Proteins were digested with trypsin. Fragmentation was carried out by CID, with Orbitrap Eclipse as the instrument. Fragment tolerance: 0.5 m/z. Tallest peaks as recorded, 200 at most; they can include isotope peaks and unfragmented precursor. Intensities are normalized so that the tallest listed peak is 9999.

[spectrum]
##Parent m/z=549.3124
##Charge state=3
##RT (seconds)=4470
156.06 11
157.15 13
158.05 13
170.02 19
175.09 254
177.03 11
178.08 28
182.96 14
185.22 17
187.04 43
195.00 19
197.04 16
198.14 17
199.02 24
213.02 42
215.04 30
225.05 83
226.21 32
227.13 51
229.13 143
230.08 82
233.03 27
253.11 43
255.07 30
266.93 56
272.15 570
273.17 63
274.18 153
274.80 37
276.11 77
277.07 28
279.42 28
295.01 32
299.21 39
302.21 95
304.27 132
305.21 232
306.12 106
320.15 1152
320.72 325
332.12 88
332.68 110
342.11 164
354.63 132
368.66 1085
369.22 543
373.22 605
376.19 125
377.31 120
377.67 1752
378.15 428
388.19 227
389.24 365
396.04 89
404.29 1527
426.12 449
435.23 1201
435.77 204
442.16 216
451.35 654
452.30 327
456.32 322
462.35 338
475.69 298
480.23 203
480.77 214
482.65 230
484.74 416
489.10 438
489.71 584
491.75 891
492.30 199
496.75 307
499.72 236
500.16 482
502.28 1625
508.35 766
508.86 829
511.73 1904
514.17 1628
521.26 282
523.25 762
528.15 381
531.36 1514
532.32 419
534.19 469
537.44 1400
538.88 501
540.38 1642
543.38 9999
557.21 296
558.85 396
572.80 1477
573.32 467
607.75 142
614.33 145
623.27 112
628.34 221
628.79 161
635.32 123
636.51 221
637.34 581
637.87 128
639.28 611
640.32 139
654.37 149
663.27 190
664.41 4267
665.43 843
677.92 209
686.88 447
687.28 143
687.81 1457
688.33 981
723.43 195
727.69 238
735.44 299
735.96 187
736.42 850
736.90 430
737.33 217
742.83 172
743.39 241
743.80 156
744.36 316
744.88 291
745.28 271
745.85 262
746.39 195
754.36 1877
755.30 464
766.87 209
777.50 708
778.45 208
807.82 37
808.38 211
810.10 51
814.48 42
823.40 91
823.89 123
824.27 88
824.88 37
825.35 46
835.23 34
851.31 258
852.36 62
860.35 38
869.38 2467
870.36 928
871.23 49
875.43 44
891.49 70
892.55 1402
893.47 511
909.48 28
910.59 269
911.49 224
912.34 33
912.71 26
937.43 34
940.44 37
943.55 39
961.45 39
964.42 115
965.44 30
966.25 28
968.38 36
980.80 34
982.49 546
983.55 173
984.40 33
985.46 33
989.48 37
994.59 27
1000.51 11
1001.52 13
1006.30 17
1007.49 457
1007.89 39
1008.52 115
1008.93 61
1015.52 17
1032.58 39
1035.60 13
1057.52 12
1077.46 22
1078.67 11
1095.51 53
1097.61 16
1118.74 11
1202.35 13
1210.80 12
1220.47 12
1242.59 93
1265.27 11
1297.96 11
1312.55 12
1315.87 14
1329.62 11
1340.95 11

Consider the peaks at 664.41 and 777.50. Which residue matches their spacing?
The separation is 113.09, consistent with leucine or isoleucine (L/I) at residue mass 113.08.

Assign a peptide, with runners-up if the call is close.
1. (tmtpro)-VFLLDDHEVVR, 99%

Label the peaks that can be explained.
543.38 (prec-H2O^3+) | 664.41 (b3) | 869.38 (y7) | 754.36 (y6) | 377.67 (y6^2+) | 502.28 (y4) | 404.29 (b1) | 572.80 (b7^2+) | 892.55 (b5) | 435.23 (y7^2+) | 320.15 (y5^2+) | 368.66 (y6-H2O^2+) | 870.36 (y7 iso1) | 491.75 (y8^2+) | 736.42 (b10^2+) | 665.43 (b3 iso1) | 523.25 (a2) | 777.50 (b4) | 639.28 (y5) | 373.22 (y3) | 637.34 (b8^2+) | 982.49 (y8) | 893.47 (b5 iso1) | 755.30 (y6 iso1) | 1007.49 (b6) | 686.88 (b9^2+) | 175.09 (y1) | 636.51 (a3) | 778.45 (b4 iso1) | 983.55 (y8 iso1) | 640.32 (y5 iso1)

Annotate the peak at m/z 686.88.
The peak at m/z 686.88 is b9^2+: the first 9 residues (VFLLDDHEV), charge 2+.

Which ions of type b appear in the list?
b1, b3, b4, b5, b6, b7, b8, b9 and b10.

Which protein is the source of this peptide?
Two-component system response regulator (KY5_7549, A0A291QM11), residues 14 to 24 (shared; other genes: 2).